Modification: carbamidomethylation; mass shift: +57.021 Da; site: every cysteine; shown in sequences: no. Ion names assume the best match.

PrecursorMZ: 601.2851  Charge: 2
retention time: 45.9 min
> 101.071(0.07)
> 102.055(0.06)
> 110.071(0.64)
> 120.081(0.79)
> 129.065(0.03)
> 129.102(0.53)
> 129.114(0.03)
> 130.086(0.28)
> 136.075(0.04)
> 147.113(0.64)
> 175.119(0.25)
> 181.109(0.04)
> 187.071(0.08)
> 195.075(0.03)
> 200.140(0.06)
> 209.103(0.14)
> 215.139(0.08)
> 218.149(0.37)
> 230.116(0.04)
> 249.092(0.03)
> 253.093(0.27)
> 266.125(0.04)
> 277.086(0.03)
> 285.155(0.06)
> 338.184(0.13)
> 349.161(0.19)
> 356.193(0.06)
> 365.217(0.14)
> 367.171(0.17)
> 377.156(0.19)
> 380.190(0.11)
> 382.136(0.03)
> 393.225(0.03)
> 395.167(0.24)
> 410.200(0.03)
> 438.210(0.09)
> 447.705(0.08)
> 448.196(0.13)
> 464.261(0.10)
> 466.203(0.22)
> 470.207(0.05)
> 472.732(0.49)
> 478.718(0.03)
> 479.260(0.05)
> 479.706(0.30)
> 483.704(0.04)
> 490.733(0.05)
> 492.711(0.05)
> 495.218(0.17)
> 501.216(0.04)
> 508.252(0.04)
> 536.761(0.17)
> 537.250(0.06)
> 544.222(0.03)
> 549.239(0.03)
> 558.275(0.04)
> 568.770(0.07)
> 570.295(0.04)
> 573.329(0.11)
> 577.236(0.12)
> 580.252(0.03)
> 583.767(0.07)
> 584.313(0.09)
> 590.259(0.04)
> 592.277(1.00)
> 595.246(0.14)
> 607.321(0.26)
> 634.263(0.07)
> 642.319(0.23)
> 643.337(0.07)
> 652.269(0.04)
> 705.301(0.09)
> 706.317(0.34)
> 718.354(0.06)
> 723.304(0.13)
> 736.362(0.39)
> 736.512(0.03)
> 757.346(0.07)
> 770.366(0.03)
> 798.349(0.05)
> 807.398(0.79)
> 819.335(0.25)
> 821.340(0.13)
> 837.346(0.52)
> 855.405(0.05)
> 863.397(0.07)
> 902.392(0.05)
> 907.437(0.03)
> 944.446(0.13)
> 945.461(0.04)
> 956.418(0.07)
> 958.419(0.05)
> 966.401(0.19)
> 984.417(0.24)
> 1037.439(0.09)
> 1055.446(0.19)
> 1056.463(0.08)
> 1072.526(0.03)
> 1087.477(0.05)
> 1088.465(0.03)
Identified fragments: int. GA-CO 101.071 | a_1 102.055 | H immonium 110.071 | F immonium 120.081 | int. GA 129.065 | y_1-H2O 129.102 | y_1-NH3 130.086 | y_1 147.113 | int. AH-CO 181.109 | b_2 187.071 | y_2-H2O 200.140 | int. AH 209.103 | y_2 218.149 | a_3 230.116 | int. GAH 266.125 | y_3 365.217 | a_4 367.171 | b_4-H2O 377.156 | b_4 395.167 | a_5 438.210 | b_5-H2O 448.196 | b_5 466.203 | y_9^2 472.732 | y_4 479.260 | b_10-H2O^2 483.704 | b_10^2 492.711 | y_10^2 508.252 | y_11^2 536.761 | b_6-H2O 577.236 | precursor-H2O^2 592.277 | b_6 595.246 | y_6 607.321 | b_7-H2O 634.263 | b_7 652.269 | b_8-H2O 705.301 | y_7-H2O 718.354 | b_8 723.304 | y_7 736.362 | y_8 807.398 | b_9-H2O 819.335 | b_9 837.346 | a_10 956.418 | b_10-H2O 966.401 | b_10 984.417 | b_11-H2O 1037.439 | b_11 1055.446
Proposed peptide: EGAHAEGANFAK, probability 0.99
Formula: C51H76N16O18
Calculated monoisotopic mass: 1200.5523 Da
Error: +2.7 ppm
Bond coverage: 11 of 11
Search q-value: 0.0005
Neutral mass: 1200.556 Da

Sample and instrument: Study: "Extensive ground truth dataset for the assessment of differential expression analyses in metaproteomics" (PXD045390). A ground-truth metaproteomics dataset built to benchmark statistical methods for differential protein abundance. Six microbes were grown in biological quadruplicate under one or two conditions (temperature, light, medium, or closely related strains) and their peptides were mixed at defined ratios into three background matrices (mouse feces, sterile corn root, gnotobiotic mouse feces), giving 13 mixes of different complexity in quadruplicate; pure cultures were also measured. Protease used: trypsin. How were the spectra acquired? On Orbitrap Exploris 480, using HCD.